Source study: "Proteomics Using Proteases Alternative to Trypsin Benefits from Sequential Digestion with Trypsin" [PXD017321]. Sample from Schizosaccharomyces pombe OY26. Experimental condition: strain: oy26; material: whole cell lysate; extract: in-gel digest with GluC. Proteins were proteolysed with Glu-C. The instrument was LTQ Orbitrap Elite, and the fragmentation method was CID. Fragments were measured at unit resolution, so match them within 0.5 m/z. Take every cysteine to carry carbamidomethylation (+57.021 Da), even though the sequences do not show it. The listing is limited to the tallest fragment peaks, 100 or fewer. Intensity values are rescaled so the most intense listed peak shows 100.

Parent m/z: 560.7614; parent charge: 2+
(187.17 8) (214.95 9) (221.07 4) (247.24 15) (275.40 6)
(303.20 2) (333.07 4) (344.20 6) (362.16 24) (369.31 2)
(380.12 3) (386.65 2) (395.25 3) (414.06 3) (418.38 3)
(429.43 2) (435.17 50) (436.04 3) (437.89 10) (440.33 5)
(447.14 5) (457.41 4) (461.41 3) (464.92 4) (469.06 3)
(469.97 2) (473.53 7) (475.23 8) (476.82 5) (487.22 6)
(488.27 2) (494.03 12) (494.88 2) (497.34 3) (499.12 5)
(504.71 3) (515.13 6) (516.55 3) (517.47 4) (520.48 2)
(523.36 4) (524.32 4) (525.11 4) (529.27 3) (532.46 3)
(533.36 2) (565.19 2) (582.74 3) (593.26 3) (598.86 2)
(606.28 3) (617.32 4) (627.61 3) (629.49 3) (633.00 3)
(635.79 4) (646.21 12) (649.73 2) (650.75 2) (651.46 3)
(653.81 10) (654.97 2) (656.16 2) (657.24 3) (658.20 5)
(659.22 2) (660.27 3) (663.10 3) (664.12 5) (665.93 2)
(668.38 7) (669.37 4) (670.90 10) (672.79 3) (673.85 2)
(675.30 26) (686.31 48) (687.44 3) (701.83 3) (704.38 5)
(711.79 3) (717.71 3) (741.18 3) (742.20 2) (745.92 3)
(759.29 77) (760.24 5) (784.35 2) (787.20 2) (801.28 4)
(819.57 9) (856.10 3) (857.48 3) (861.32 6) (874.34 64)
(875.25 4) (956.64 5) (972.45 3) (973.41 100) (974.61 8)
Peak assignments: 247.24 -> y2, 362.16 -> y3, 475.23 -> y4, 686.31 -> y6, 221.07 -> b2, 435.17 -> b4, 646.21 -> b6, 759.29 -> b7, 874.34 -> b8, 973.41 -> b9, 784.35 -> y7-NH3, 436.04 -> b4 isotope, 687.44 -> y6 isotope, 760.24 -> b7 isotope, 875.25 -> b8 isotope, 974.61 -> b9 isotope
Shortlist:
1) YGVDPNLDVE - high, 99%
Monoisotopic mass: 1119.5084 Da
Precursor mass error: -0.2 ppm
Matched intensity: 55%
Precursor neutral mass: 1119.508 Da